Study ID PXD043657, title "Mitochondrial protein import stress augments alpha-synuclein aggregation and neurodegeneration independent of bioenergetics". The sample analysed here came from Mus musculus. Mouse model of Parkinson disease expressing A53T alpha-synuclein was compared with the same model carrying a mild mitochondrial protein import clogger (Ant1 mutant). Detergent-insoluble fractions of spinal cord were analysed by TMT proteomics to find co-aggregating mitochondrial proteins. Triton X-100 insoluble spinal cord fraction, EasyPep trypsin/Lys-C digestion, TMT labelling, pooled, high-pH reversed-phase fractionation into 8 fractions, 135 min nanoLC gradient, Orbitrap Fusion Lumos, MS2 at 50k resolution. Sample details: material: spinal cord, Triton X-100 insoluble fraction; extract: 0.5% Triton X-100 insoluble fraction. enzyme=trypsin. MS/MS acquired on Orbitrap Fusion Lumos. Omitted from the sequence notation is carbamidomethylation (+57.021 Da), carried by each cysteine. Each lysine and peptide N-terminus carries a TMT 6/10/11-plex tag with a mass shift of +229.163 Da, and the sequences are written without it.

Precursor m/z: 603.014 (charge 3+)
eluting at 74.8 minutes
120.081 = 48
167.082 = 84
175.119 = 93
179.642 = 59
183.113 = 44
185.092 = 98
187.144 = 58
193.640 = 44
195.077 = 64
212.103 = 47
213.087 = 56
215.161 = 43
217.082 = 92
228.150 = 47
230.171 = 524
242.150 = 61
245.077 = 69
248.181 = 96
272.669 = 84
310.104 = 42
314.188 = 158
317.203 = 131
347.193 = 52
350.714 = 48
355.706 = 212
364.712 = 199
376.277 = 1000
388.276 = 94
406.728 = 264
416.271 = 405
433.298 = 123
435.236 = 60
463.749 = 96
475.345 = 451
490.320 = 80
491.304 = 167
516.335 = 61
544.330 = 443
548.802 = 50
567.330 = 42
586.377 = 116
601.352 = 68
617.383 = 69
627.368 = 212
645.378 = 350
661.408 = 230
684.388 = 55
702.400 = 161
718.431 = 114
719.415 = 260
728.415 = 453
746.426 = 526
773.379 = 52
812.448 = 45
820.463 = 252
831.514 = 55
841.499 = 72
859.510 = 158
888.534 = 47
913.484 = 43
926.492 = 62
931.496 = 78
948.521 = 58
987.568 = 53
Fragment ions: 376.277 (y1), 475.345 (y2), 719.415 (y4), 820.463 (y5), 948.521 (y6), 317.203 (b1), 416.271 (b2), 544.330 (b3), 645.378 (b4), 746.426 (b5), 859.510 (b6), 987.568 (b7), 586.377 (y3-H2O), 931.496 (y6-NH3), 627.368 (b4-H2O), 728.415 (b5-H2O), 841.499 (b6-H2O), 388.276 (a2), 516.335 (a3), 617.383 (a4), 718.431 (a5), 831.514 (a6), 217.082 (internal TD), 242.150 (internal LQ), 245.077 (internal DE), 230.171 (tag ion)
Match: SVQTTLQTDEVK, probability 0.99
Mods: only the fixed ones
Formula: C72[13C]8H137N17[15N]2O27
Calculated monoisotopic mass: 1806.0140 Da
Intensity explained: 65%
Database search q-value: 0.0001
Measured neutral mass: 1806.020 Da